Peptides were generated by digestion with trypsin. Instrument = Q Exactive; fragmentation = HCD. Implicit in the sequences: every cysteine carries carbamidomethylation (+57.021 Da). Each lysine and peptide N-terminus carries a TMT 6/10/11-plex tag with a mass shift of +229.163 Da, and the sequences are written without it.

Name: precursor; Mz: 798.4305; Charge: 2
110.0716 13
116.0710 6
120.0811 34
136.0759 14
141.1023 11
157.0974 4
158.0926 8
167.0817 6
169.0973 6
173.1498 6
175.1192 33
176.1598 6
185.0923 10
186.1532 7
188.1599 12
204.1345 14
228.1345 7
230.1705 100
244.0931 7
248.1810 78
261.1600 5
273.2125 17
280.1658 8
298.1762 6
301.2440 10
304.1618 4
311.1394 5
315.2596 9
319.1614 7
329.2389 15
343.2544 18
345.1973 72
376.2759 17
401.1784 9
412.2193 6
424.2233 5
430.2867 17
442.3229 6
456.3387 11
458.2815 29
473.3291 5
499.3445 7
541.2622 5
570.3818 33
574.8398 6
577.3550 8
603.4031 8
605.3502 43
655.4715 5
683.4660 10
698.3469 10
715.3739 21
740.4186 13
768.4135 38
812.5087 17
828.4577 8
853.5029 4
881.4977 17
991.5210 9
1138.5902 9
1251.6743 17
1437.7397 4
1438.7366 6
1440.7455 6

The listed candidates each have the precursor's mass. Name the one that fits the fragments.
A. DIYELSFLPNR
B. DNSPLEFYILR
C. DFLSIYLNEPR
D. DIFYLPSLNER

DIFYLPSLNER, choice D. The matched b and y ions number 5 for A, 3 for B, 5 for C and 12 for D.

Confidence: strong, 90%
Assignments: 120.0811 [imm(F)], 136.0759 [imm(Y)], 157.0974 [internal-PS-CO], 158.0926 [y1-NH3], 167.0817 [internal-PS-H2O], 175.1192 [y1], 185.0923 [internal-PS], 228.1345 [internal-LN], 230.1705 [tag ion], 244.0931 [internal-NE], 261.1600 [internal-IF], 280.1658 [internal-LPS-H2O], 298.1762 [internal-LPS], 304.1618 [y2], 311.1394 [internal-FY], 345.1973 [b1], 401.1784 [y3-NH3], 412.2193 [internal-PSLN], 424.2233 [internal-IFY], 430.2867 [a2], 458.2815 [b2], 541.2622 [internal-PSLNE], 577.3550 [a3], 605.3502 [b3], 698.3469 [y6-NH3], 715.3739 [y6], 740.4186 [a4], 768.4135 [b4], 828.4577 [y7], 853.5029 [a5], 881.4977 [b5], 991.5210 [y8], 1138.5902 [y9], 1251.6743 [y10]